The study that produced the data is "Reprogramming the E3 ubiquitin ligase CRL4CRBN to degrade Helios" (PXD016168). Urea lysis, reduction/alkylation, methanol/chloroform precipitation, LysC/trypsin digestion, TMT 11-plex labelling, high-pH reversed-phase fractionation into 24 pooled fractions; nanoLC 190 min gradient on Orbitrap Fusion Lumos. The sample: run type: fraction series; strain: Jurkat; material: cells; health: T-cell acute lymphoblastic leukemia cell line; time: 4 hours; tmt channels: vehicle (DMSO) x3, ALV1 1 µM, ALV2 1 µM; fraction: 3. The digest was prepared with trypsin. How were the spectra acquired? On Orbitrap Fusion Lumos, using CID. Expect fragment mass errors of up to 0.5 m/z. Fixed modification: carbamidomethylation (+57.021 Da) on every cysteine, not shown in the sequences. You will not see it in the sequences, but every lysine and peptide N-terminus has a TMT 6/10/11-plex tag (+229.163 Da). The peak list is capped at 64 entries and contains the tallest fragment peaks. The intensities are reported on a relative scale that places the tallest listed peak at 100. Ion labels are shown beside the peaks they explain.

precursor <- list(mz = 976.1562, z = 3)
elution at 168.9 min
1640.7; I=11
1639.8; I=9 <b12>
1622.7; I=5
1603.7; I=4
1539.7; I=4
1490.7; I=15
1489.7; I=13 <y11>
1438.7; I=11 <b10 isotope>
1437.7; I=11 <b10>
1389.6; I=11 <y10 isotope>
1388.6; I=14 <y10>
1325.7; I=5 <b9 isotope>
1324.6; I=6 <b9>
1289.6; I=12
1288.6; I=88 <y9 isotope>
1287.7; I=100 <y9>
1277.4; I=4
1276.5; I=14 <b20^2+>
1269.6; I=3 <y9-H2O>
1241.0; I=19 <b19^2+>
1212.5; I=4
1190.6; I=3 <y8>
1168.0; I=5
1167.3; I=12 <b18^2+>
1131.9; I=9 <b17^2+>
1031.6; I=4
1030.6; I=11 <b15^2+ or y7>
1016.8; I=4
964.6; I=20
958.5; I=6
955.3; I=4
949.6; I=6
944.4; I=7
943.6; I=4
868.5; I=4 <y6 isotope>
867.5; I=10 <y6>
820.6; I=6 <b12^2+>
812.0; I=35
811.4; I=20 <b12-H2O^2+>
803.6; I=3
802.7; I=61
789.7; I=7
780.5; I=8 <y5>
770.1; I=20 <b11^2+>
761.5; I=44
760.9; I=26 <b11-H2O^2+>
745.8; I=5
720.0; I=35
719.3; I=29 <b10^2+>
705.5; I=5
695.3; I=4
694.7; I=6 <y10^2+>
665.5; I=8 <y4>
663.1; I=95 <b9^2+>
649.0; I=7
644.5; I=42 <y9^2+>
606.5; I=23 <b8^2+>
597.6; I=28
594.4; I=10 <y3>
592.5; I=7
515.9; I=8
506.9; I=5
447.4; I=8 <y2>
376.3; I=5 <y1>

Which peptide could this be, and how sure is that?
  LHFSCSSYLITTPCYSDAFAK, probability 99%

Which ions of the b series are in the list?
b8, b9, b10, b11, b12, b17, b18, b19 and b20.

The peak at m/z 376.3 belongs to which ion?
The ion y1 accounts for m/z 376.3: the last residue (K), charge 1+.

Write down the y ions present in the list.
y1, y2, y3, y4, y5, y6, y8, y9, y10 and y11.